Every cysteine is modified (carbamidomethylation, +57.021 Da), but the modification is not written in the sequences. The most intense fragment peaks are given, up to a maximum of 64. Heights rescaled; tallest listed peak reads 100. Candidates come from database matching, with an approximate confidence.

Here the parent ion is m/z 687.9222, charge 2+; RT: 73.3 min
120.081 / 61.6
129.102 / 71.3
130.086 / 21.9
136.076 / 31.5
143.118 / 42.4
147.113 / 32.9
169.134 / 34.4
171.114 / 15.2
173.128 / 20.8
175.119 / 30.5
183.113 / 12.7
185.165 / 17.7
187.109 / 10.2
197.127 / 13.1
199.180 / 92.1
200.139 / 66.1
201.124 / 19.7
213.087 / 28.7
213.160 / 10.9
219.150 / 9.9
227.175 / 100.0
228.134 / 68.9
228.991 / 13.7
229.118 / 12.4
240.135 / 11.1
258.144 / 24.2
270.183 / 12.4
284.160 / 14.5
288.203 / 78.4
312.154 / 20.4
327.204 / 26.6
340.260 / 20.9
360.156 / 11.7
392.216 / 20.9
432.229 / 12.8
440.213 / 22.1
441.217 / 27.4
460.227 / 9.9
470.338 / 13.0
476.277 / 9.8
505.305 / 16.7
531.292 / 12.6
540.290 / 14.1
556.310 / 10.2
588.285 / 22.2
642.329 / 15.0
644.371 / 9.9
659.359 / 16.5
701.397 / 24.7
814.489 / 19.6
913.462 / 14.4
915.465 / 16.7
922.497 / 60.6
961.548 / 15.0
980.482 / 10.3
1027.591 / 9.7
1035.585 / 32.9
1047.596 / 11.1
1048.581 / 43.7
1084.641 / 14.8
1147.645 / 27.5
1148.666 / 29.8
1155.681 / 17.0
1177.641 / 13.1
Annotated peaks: 227.175 (b2), 199.180 (a2), 129.102 (y1-H2O), 120.081 (immonium F), 922.497 (y9), 1035.585 (y10), 147.113 (y1), 1148.666 (y11), 130.086 (y1-NH3), 392.216 (y4), 340.260 (b3), 505.305 (y5), 187.109 (y2-NH3)
Candidate: LLLIGNFVLTSGK, confident, 99%
Chemical formula: C65H111N15O17 | Error: +1.2 ppm | Stretches of unproven order: G5-V8, T10-G12

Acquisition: Protease used: trypsin. Mass spectrometer Orbitrap Exploris 480, fragmentation HCD.